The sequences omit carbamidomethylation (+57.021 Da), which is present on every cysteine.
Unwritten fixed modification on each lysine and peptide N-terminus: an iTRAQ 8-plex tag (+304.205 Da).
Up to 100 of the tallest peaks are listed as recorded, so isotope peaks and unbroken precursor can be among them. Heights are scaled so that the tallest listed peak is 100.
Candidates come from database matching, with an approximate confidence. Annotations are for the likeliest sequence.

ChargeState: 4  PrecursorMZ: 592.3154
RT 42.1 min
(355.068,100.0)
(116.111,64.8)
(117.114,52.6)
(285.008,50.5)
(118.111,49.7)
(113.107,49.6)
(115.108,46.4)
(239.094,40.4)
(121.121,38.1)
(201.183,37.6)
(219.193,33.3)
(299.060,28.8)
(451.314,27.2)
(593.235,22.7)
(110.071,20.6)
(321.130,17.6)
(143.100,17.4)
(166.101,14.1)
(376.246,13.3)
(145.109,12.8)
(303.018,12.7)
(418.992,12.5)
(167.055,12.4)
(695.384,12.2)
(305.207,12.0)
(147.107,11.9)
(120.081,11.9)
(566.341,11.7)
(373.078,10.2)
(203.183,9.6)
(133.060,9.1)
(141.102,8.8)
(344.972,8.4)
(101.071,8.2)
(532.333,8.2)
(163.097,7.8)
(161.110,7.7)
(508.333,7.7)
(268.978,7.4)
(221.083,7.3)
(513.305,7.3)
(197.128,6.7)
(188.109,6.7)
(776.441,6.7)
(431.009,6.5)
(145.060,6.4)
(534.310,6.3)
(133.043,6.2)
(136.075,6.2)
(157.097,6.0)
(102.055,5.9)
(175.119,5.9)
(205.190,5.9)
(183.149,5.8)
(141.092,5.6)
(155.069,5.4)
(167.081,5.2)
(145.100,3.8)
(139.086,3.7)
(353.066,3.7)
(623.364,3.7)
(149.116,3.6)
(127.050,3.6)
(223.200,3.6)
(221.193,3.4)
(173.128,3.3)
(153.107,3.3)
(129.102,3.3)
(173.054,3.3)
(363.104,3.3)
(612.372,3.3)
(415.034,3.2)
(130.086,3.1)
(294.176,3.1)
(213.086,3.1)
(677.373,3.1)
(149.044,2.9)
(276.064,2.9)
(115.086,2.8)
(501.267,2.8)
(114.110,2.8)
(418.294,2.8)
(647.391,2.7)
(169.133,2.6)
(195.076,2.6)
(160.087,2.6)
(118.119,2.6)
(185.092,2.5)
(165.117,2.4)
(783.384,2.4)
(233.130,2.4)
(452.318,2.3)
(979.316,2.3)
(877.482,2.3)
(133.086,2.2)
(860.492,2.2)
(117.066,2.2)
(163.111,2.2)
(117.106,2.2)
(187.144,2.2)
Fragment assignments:
mz,ion
451.314,y1 +K
566.341,y2 +D
695.384,y3 +E
376.246,b1 +A
513.305,b2 +H
612.372,b3 +V
501.267,b6 2+ +M(ox)EI
677.373,y3-H2O
877.482,y5-H2O
101.071,imm(Q)
102.055,imm(E)
110.071,imm(H)
305.207,cleaved tag
113.107,tag reporter
114.110,tag reporter
115.108,tag reporter
116.111,tag reporter
117.106,tag reporter
117.114,tag reporter
118.111,tag reporter
118.119,tag reporter
121.121,tag reporter
452.318,y1 isotope
Potential peptides:
1) AHVM(ox)EIQLN(deam)GGSIEDK, 60%
2) AHVM(ox)EIQLNGGSIEDK picked at isotope +1, 5%
Deamidation and a 13C precursor both add about 1 Da.

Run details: Species of origin: Drosophila melanogaster. Male reproductive systems (testis, accessory gland, ejaculatory duct and bulb) dissected; proteins extracted, digested, iTRAQ-labelled, phosphopeptides enriched with TiO2; LC-MS/MS on Q Exactive HF. Recorded for this sample: material: male reproductive system (testis, accessory gland, ejaculatory duct, ejaculatory bulb); extract: TiO2 phosphopeptide enrichment; mixed conditions: Wolbachia wMel-infected and uninfected males, 3 replicates each. Proteins were cut into peptides with trypsin. Spectra from Q Exactive HF, fragmentation method HCD.